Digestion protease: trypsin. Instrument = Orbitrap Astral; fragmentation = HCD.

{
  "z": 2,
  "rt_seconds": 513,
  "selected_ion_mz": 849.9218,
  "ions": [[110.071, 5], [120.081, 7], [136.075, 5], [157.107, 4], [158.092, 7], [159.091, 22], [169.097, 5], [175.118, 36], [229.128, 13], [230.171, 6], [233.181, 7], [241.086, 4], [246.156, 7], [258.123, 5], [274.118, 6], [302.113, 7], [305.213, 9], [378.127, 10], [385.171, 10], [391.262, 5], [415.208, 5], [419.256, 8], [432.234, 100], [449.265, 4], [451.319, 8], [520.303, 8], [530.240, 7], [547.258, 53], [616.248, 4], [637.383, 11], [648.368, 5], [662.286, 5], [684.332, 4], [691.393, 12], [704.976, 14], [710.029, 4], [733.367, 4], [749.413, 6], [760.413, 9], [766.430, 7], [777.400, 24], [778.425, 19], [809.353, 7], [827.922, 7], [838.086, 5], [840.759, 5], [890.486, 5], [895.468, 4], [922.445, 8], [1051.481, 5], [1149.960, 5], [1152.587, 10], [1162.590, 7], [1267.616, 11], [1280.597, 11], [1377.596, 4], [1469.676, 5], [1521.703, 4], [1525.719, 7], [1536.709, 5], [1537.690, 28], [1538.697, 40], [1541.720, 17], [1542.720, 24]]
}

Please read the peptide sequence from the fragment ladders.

The precursor is at m/z 849.9218, its charge is 2+, and its neutral mass is 1697.829 Da.

Stepping through the y ions from the C-terminus, beginning from water plus a proton (19.018):
y1 175.118: +156.100 = R
y2 246.156: +71.038 = A
y3 432.234: +186.078 = W
y4 547.258: +115.024 = D
y5 662.286: +115.028 = D
y6 809.353: +147.067 = F
y7 922.445: +113.092 = L/I
y8 1051.481: +129.036 = E
y10 1280.597: +229.116 = maybe Q + T; order not shown
Spacing between the final y ion and MH+: 418.24 = N with the terminal +304.21

b ladder, starting at 1.007 for a proton, read from the N-terminus:
b1 419.256: +418.249 = N with the terminal +304.21
b2 520.303: +101.047 = T
b3 648.368: +128.065 = Q
b4 777.400: +129.032 = E
b5 890.486: +113.086 = L/I
b7 1152.587: +262.101 = maybe D + F; order not shown
b8 1267.616: +115.029 = D
Last b ion to whole peptide (MH+, less water): 413.21 = a gap, left open

[TMTpro]-NTQEIFDDWAR, calculated mass 1697.833 Da, is the peptide that was matched. The mass differences alone cannot distinguish L from I.

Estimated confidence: confident, 99%
Fragment matches:
ion	m/z
y3	432.234
y4	547.258
y1	175.118
b4	777.400
immonium W	159.091
y2-NH3	229.128
b8	1267.616
y10	1280.597
internal FDD	378.127
b7	1152.587
cleaved tag	305.213
b1	419.256
b2	520.303
y7	922.445
internal DW	302.113
y2	246.156
y4-NH3	530.240
immonium F	120.081
y6	809.353
y1-NH3	158.092
internal DW-CO	274.118
a4	749.413
b3	648.368
internal WA	258.123
b5	890.486
y8	1051.481
a1	391.262
y3-NH3	415.208
y5	662.286
y1-H2O	157.107